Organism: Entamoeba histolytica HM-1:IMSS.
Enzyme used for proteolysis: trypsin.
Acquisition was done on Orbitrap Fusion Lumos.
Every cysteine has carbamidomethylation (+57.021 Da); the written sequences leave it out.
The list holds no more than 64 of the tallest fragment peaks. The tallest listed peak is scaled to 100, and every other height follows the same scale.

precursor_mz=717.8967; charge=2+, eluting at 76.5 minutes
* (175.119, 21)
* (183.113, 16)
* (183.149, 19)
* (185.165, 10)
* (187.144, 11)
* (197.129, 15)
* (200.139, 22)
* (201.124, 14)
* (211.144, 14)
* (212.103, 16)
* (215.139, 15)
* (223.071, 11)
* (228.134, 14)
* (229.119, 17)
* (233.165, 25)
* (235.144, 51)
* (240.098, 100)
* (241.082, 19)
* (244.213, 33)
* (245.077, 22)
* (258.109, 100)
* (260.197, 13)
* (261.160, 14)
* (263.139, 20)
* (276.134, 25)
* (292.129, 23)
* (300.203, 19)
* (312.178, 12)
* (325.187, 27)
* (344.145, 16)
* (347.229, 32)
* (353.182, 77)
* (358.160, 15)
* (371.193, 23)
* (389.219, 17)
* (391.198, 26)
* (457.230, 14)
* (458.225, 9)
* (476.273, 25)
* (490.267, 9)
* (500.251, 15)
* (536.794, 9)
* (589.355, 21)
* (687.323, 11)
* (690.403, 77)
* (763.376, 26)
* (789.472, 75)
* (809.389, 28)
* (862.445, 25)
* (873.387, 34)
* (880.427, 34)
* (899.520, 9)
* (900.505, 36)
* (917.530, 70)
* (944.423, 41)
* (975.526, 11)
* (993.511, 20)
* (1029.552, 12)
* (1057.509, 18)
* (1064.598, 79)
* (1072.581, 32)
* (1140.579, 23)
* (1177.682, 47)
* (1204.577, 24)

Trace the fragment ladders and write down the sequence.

The neutral mass is 1433.779 Da for the 2+ precursor at m/z 717.8967.

The y-ion series, read from the C-terminus, with a start of 19.018 (water plus a proton):
y2 260.197: +241.179 = a gap (could be K + L/I, in either order)
y3 347.229: +87.032 = S
y4 476.273: +129.044 = E
y5 589.355: +113.082 = L/I
y6 690.403: +101.048 = T
y7 789.472: +99.069 = V
y8 917.530: +128.058 = Q
y9 1064.598: +147.068 = F
y10 1177.682: +113.084 = L/I
MH+ minus the last y ion: 257.10 = a gap (could be A + W, or E + Q, in either order)

b-ion ladder, read starting at the N-terminus, from a single proton (1.007):
b2 258.109: +257.102 = a gap (could be A + W, or C(+57.02) + P, or E + Q, in either order)
b3 371.193: +113.084 = L/I

These steps get as far as (257.102 Da)LFQVTLES(241.179 Da), leaving the gaps open. L is written for L/I.

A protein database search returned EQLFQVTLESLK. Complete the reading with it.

Gap 257.102 -> EQ (257.101)
Gap 241.179 -> LK (241.179)
Its calculated mass is 1433.777 Da, and the precursor gives 1433.779.

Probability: 0.99
Labelled peaks:
260.197  y2
347.229  y3
476.273  y4
589.355  y5
690.403  y6
789.472  y7
917.530  y8
1064.598  y9
1177.682  y10
258.109  b2
371.193  b3
899.520  y8-H2O
900.505  y8-NH3
240.098  b2-H2O
241.082  b2-NH3
353.182  b3-H2O
500.251  b4-H2O
183.113  int(VT-H2O)
187.144  int(TL-CO)
197.129  int(TL-H2O)
200.139  int(QV-CO)
201.124  int(VT)
215.139  int(TL)
228.134  int(QV)
233.165  int(LF-CO)
261.160  int(LF)
276.134  int(FQ)
389.219  int(QLF)
Probably mixed in: VYQVIDEVFLAGEVM[Oxidation]EHR (3+), giving y1 175.119, b2 263.139, y2 312.178, b3 391.198, b4 490.267, y5 687.323, y7 873.387, y8 944.423, y9 1057.509, y10 1204.577